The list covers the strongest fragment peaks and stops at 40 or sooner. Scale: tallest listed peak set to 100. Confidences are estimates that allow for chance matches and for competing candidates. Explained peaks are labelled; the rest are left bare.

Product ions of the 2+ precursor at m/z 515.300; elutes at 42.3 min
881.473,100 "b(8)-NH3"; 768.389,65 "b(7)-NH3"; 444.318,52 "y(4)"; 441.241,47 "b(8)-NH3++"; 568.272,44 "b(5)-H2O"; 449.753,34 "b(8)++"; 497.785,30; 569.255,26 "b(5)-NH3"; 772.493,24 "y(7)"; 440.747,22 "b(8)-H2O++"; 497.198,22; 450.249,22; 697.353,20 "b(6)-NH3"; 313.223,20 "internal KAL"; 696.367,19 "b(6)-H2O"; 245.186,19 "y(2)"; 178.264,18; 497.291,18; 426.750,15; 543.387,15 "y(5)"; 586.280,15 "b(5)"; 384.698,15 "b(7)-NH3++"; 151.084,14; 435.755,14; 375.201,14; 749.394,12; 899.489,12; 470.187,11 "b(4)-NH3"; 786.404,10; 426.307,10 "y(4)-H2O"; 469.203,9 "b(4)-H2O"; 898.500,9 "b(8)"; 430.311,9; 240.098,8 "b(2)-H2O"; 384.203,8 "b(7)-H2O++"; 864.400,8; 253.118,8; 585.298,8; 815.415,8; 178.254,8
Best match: QETQVKALL [99%]
Calculated mass: 1028.5866 Da | Share of listed intensity explained: 70% | From protein: GTPase IMAP family member 8 (GIMAP8, Q8ND71) | Position in protein: 610-618 | Species: Homo sapiens

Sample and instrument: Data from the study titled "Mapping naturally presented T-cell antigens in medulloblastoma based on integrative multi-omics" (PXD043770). Origin (species): Homo sapiens. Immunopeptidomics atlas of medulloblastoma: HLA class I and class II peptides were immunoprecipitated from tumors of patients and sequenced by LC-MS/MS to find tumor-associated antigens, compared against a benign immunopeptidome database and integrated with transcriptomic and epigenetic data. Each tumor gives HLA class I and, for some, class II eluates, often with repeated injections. Sample details: material: brain tumor tissue; clinical group: medulloblastoma; extract: HLA class I immunoprecipitation (W6/32). The samples were not digested with a protease. Acquisition details: instrument Orbitrap Fusion Lumos, fragmentation CID.